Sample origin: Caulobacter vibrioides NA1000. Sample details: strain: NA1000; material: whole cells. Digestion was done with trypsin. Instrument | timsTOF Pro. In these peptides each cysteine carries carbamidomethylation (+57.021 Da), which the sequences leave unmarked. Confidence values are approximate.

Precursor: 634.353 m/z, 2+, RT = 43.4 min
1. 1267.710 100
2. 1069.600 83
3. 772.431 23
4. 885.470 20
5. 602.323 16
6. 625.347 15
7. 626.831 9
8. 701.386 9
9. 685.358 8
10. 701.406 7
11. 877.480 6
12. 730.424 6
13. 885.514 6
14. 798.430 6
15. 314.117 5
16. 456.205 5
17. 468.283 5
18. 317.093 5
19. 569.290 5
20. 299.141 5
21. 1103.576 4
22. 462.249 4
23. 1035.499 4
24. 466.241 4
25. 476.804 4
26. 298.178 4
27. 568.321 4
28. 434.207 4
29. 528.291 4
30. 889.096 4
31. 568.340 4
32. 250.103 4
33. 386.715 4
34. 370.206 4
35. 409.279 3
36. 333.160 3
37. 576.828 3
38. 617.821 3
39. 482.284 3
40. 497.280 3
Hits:
1. PTPSIAVSPDRK (fairly confident)
Modified residues: none | Chemical formula: C55H94N16O18 | Calculated monoisotopic mass: 1266.6932 Da | Bond coverage: 5 of 11 | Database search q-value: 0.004 | From protein: Aminoacyl peptidase (CCNA_02753, A0A0H3C9W9) | Residues whose order the peaks leave open: P1-T2, P3-S4, S8-K12
What each peak is:
298.178 int PSI
386.715 y7²⁺
468.283 int PSIAV
497.280 y4-H2O
576.828 y11-H2O²⁺
602.323 y5
625.347 p-H2O²⁺
701.386 y6
772.431 y7
885.514 y8
1069.600 y10
1103.576 b11-H2O